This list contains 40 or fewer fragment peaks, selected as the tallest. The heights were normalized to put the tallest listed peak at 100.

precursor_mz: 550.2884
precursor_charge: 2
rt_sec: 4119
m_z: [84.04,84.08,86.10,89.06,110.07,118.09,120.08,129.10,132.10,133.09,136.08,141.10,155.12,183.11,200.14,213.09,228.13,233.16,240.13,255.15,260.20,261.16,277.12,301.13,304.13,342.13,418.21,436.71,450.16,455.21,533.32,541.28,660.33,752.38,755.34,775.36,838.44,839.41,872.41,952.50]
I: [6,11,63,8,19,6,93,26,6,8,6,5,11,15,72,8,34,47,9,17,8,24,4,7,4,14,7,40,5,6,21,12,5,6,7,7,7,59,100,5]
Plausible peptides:
- FLSSFEEKI (0.99)
Formula: C52H78N10O16 | Explained intensity: 41% | Protein match: Nardilysin (NRDC, O43847) | Protein's organism: Homo sapiens
Fragment matches:
mz,ion
84.04,imm(E-H2O)
84.08,imm(K-NH3)
86.10,imm(L/I)
120.08,imm(F)
132.10,y1
233.16,a2
260.20,y2
261.16,b2
541.28,precursor-H2O++
752.38,y6
839.41,y7
952.50,y8
Looks chimeric with: NLPDEIYHV, charge 2, m/z 550.28; its peaks: y1 118.09, b2 228.13, y2 255.15, y3 418.21, y5 660.33, y6 775.36, y7 872.41

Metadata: Source organism: Homo sapiens. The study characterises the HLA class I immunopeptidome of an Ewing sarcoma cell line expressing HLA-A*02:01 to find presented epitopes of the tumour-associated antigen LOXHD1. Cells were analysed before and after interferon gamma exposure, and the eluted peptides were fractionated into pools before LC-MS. Sample conditions: run type: fraction series; strain: SK-N-MC expressing HLA-A*02:01; material: cells; health: Ewing sarcoma; treatment: interferon gamma; dose: 100 IU/mL; time: 24 h; extract: HLA class I peptides (bb7.2 immunoprecipitation); fraction: 1. The peptides were not produced by a protease digestion step. These are HCD spectra acquired on Orbitrap Fusion.